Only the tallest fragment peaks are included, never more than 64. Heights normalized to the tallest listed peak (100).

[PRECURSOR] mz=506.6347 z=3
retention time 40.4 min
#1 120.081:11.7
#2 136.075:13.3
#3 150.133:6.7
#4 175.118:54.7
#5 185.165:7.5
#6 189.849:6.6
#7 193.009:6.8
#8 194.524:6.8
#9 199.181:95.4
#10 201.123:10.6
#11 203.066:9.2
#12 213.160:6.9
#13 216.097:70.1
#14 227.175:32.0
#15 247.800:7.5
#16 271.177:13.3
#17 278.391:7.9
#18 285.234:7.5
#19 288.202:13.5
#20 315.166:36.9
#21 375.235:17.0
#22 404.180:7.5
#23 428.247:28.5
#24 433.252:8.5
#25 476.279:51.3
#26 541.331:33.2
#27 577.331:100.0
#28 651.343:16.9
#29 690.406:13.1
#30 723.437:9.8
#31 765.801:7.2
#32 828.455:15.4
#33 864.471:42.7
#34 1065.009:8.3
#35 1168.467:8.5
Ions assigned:
ion	m/z
y1	175.12
y2	288.20
y3	375.24
y4	476.28
y5	577.33
y6	690.41
y8	864.47
b2	227.18
b5	541.33
y2-NH3	271.18
b7-H2O	723.44
a2	199.18
internal-VI-CO	185.17
internal-IS	201.12
internal-VI	213.16
internal-SQ	216.10
internal-SQV	315.17
internal-ISQV	428.25
Sequence: LISQVISSLTTSLR
Estimated confidence: very strong, 99%
Competing matches: none found
PTMs: none
Theoretical neutral mass: 1516.8825 Da
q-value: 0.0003

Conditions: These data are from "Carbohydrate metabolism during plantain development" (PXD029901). The biological source of the sample is Musa AAB Group. Protease used: trypsin. Note that the instrument was Q Exactive.